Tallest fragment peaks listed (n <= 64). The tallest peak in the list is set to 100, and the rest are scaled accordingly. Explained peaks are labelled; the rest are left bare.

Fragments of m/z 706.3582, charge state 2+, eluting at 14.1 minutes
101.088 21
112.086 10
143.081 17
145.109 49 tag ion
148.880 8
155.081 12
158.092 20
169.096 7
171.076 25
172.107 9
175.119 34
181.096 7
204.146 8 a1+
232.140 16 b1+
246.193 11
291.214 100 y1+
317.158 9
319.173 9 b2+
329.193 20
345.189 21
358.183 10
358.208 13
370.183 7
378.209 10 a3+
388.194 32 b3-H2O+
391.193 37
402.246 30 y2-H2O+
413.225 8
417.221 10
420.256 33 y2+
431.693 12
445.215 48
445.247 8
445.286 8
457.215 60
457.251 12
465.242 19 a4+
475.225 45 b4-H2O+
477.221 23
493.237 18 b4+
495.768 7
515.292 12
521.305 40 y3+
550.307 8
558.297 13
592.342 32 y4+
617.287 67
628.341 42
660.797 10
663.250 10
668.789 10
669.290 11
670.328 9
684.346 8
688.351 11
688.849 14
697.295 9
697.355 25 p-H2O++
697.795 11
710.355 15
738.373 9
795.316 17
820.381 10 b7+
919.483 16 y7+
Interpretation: [iTRAQ4plex]-SSSSPTEATEK[iTRAQ4plex] (0.99)
Theoretical neutral mass: 1410.7082 Da | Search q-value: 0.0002 | Measured neutral mass: 1410.702 Da

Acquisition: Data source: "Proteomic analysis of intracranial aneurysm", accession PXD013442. Sample species: Homo sapiens. Proteins were cut into peptides with trypsin. Which instrument and fragmentation? LTQ Orbitrap and HCD.